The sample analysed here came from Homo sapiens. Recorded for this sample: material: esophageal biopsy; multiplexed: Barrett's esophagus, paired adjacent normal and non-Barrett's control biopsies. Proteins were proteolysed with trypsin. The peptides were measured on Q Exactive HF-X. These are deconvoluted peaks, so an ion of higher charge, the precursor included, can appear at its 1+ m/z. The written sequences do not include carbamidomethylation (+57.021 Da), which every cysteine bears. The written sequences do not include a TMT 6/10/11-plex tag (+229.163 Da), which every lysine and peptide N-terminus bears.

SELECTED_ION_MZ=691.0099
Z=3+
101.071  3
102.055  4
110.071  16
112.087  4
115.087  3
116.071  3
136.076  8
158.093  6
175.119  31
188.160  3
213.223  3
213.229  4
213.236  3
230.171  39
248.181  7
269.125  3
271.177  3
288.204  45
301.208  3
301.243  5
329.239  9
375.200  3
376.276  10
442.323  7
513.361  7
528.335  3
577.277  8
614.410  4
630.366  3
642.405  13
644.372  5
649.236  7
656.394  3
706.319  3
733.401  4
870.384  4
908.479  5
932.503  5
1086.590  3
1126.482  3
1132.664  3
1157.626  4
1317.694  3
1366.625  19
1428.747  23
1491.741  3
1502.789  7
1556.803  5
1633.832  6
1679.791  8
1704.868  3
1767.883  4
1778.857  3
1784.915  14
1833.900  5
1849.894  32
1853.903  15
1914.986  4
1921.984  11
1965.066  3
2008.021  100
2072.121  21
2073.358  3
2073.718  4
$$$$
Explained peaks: 175.12: y1 | 375.20: y3 | 577.28: y5 | 706.32: y6 | 1126.48: y9 | 329.24: b1 | 442.32: b2 | 513.36: b3 | 642.41: b4 | 158.09: y1-NH3 | 1679.79: b12-NH3 | 301.24: a1 | 614.41: a4 | 101.07: immonium Q | 102.06: immonium E | 112.09: immonium R-NH3 | 136.08: immonium Y | 230.17: cleaved tag
Match: VLAEM[Oxidation]REQYEAMAER
Match probability: 99%
Other candidates: nothing close
Modified residues: oxidation on M5
Chemical formula: C84[13C]4H144N23[15N]O29S2
Precursor mass error: +0.1 ppm
Cleavages seen: 9 of 14
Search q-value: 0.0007
Source protein: Keratin, type I cytoskeletal 13 (KRT13, P13646)
Position in protein: 273-287
Species: Homo sapiens
Neutral mass: 2070.008 Da